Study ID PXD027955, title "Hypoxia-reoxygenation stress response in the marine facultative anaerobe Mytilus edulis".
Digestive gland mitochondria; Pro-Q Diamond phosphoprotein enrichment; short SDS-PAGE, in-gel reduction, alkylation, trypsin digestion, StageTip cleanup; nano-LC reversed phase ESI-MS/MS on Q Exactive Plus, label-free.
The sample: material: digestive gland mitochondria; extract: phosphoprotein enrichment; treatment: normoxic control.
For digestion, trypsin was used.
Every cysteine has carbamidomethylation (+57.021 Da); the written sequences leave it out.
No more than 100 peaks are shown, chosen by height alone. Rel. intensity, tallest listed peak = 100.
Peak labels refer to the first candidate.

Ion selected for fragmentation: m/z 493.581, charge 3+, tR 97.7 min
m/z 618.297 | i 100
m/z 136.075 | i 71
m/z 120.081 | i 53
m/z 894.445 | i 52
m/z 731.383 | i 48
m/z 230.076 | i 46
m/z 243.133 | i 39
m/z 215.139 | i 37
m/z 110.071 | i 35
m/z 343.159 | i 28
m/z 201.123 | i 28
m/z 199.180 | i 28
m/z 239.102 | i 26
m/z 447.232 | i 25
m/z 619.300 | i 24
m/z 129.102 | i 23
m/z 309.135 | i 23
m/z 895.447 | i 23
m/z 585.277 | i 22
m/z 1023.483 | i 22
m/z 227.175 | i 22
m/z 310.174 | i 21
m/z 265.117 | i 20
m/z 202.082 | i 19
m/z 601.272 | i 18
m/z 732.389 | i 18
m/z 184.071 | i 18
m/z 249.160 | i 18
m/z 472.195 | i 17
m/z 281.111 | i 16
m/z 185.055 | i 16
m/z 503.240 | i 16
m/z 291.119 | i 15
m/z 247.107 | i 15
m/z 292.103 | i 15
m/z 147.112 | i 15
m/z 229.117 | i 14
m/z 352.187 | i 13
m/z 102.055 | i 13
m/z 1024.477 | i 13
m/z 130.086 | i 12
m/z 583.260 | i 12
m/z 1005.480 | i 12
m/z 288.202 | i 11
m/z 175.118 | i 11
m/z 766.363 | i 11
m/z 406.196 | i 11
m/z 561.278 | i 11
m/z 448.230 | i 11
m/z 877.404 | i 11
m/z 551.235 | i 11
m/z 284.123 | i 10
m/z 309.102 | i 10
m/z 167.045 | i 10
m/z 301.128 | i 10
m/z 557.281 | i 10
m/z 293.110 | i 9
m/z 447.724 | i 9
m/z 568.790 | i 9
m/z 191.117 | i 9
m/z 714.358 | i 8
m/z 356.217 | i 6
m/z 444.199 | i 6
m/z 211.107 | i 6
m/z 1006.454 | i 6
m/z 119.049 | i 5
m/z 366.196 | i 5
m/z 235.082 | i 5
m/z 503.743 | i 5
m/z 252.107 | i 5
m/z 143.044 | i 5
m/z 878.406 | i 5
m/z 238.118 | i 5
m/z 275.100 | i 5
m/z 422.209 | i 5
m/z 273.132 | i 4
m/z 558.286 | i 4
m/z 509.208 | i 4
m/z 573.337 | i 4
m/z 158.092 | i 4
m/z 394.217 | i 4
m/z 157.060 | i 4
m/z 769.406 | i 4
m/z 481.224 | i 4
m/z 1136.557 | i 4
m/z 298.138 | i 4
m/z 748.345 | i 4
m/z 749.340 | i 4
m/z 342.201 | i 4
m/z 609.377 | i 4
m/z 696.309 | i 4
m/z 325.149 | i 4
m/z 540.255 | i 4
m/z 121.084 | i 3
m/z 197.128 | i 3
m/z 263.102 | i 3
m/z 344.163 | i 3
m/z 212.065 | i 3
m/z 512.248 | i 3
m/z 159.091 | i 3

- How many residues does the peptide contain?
  Residue count: 12.

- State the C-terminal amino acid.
  Residue: lysine (K).

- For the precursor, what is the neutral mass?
  Multiplying (m/z − 1.00728) by 3 gives a neutral mass of 1477.721 Da.

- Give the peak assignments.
  147.112	y1 +K
310.174	y2 +Y
447.232	y3 +H
561.278	y4 +N
618.297	y5 +G
731.383	y6 +I
366.196	y6(2+)
894.445	y7 +Y
447.724	y7(2+)
1023.483	y8 +E
512.248	y8(2+)
1136.557	y9 +L
568.790	y9(2+)
230.076	b2 +ND
343.159	b3 +L
585.277	b5 +LE
748.345	b6 +Y
129.102	y1-H2O
130.086	y1-NH3
601.272	y5-NH3
714.358	y6-NH3
877.404	y7-NH3
1005.480	y8-H2O
1006.454	y8-NH3
503.240	y8-H2O(2+)
212.065	b2-H2O
325.149	b3-H2O
202.082	a2
199.180	int(LL-CO)
201.123	int(DL-CO)
215.139	int(LE-CO)
227.175	int(LL)
229.117	int(DL)
243.133	int(LE)
252.107	int(NH)
265.117	int(EY-CO)
273.132	int(HY-CO)
275.100	int(EY-H2O)
293.110	int(EY)
301.128	int(HY)
342.201	int(DLL)
356.217	int(LLE)
406.196	int(LEY)
472.195	int(GNHY)
102.055	Imm-E
110.071	Imm-H
136.075	Imm-Y
344.163	b3 13C
503.743	y8-H2O(2+) 13C
619.300	y5 13C
732.389	y6 13C
878.406	y7-NH3 13C
895.447	y7 13C
1024.477	y8 13C

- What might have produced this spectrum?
  NDLLEYIGNHYK
Est. probability: 99%
Other possibilities: none close

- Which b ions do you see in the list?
  b2, b3, b5 and b6.